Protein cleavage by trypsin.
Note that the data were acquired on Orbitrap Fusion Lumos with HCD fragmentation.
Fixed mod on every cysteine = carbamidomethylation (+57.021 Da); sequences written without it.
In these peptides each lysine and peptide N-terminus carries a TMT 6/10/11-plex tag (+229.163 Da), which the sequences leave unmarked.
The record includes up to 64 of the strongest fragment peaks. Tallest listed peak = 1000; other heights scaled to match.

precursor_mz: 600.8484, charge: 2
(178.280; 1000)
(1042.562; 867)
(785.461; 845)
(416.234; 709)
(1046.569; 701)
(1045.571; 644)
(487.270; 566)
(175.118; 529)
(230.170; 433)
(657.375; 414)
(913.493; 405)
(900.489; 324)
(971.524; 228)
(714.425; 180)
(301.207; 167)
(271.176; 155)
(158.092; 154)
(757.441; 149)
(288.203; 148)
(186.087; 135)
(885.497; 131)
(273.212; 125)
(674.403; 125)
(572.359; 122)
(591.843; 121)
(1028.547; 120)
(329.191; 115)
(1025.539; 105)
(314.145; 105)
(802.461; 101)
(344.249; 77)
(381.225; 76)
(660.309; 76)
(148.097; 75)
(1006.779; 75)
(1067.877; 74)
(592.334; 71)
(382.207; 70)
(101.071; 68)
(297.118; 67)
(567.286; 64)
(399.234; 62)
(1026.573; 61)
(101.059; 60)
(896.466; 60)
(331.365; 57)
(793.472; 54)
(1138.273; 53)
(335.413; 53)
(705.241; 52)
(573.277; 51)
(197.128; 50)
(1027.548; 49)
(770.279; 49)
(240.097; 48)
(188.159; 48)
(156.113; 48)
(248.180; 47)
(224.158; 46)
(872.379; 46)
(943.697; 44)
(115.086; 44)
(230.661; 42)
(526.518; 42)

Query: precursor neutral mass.
1199.682 Da, which is the difference m/z − 1.00728 multiplied by 2.

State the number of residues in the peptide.
Peptide length = 9 residues.

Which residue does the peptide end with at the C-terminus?
Arginine, R.

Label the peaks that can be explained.
y1 +R 175.118, y2 +L 288.203, y6 714.425, y7 +A 785.461, y8 +D 900.489, b1 +A 301.207, b2 +D 416.234, b3 +A 487.270, b5 +LG 657.375, b7 +QQ 913.493, b8 +L 1026.573, y1-NH3 158.092, y2-NH3 271.176, y3-NH3 399.234, b7-NH3 896.466, a1 273.212, a7 885.497, precursor-H2O²⁺ 591.843, precursor-NH3²⁺ 592.334, internal GQ 186.087, internal GQQ 314.145, imm(Q) 101.071, intact tag 230.170

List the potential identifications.
ADALGQQLR
Est. probability: 0.99

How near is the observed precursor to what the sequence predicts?
Compared with the calculated m/z (600.8485), the error amounts to -0.2 ppm.

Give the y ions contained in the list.
y1, y2, y6, y7 and y8.